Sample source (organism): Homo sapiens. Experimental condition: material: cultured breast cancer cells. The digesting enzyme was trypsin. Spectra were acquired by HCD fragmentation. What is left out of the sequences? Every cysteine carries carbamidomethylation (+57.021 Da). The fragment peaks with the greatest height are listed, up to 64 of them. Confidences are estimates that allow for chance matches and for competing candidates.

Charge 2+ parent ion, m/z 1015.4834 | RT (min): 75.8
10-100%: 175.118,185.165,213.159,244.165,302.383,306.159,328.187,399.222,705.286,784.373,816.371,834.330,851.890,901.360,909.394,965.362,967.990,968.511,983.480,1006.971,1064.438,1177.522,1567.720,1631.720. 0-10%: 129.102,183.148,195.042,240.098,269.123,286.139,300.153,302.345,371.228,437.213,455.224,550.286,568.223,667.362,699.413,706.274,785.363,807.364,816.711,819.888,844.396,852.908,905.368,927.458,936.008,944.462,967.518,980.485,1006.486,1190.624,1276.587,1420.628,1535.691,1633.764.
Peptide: VLDAPGGGSVLVMEHM[Oxidation]DMR [0.90]
PTMs: oxidation on M16; Calculated mass: 2028.9431 Da; Explained intensity: 77%; Cleavages seen: 13 of 18; Order not shown by the fragments: V1-L2, P5-G7, G8-S9, M16-D17
Assignments: 816.371 y15++, 328.187 b3+, 306.159 y2+, 784.373 y15-CH4SO++, 983.480 prec-CH4SO++, 1631.720 y15+, 851.890 y16++, 1177.522 y9+, 965.362 y7+, 1006.971 prec-NH3++, 213.159 b2+, 399.222 b4+, 185.165 a2+, 1064.438 y8+, 834.330 y6+, 909.394 y17++, 901.360 y7-CH4SO+, 175.118 y1+, 705.286 y5+, 371.228 a4+, 1006.486 prec-H2O++, 819.888 y16-CH4SO++, 455.224 internal PGGGSV, 807.364 y15-H2O++, 1420.628 y12+, 1276.587 y10+, 568.223 y4+, 300.153 internal LDA, 269.123 internal PGGG